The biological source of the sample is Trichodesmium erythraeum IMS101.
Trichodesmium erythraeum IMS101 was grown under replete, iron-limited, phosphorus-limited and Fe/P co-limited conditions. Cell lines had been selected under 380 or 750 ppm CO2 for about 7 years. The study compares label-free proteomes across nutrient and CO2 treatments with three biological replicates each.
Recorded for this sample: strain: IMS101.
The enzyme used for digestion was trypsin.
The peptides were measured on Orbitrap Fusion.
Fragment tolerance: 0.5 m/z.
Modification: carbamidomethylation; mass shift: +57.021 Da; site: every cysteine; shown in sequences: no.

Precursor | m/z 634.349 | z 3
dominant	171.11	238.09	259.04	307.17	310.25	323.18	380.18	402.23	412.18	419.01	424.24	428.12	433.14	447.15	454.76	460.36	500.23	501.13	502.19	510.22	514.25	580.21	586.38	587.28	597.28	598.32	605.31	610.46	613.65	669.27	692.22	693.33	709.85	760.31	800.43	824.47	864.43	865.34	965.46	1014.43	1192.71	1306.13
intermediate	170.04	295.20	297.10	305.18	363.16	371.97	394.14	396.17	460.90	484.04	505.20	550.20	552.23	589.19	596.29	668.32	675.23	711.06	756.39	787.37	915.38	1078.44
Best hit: QLSGNPLLLTMM[Oxidation]AILNR
Probability correct: 65%
Alternatives: QLSGNPLLLTM[Oxidation]MAILNR [35%]
Same sequence; the site is what is uncertain.
Observed mass: 1900.025 Da
Peak annotations, assuming the first: y3 402.23, b8++ 412.18, b5 500.23, y5 586.38, y5 isotope 587.28, y10++ 596.29, b6 597.28, y14++ 787.37, y7 864.43, y8 965.46, y9 1078.44